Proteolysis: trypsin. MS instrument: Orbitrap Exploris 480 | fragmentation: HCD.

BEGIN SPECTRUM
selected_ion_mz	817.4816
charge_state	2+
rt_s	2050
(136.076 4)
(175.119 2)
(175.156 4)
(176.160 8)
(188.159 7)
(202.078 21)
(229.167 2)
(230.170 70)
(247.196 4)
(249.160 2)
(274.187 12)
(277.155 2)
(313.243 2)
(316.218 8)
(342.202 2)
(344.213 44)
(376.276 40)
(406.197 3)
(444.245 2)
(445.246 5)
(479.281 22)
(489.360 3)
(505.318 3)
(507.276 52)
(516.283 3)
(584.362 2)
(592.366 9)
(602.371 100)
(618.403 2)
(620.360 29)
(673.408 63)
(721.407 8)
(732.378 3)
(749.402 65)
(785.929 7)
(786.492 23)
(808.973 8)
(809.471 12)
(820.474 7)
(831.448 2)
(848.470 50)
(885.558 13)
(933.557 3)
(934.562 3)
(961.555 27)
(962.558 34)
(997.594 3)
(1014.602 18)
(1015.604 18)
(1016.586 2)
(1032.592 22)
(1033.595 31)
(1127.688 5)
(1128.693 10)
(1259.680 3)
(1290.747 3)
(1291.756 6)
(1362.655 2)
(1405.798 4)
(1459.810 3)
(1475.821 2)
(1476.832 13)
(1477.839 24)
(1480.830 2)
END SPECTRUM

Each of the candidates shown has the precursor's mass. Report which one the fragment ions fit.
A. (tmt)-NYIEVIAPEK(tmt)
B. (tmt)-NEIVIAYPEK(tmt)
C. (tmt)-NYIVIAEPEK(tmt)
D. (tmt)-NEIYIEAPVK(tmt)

The peptide is (tmt)-NYIEVIAPEK(tmt) (A).

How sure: secure
Explained peaks: 136.076 [imm. Y], 230.170 [tag ion], 249.160 [internal YI-CO], 277.155 [internal YI], 316.218 [a1+], 342.202 [internal IEV], 344.213 [b1+], 376.276 [y1+], 406.197 [internal YIE], 479.281 [a2+], 505.318 [y2+], 507.276 [b2+], 584.362 [y3-H2O+], 592.366 [a3+], 602.371 [y3+], 620.360 [b3+], 673.408 [y4+], 721.407 [a4+], 732.378 [b4-NH3+], 749.402 [b4+], 786.492 [y5+], 808.973 [p-NH3++], 809.471 [p-NH3++ 13C], 820.474 [a5+], 831.448 [b5-NH3+], 848.470 [b5+], 885.558 [y6+], 933.557 [a6+], 934.562 [a6+ 13C], 961.555 [b6+], 1014.602 [y7+], 1015.604 [y7+ 13C], 1032.592 [b7+], 1127.688 [y8+], 1290.747 [y9+]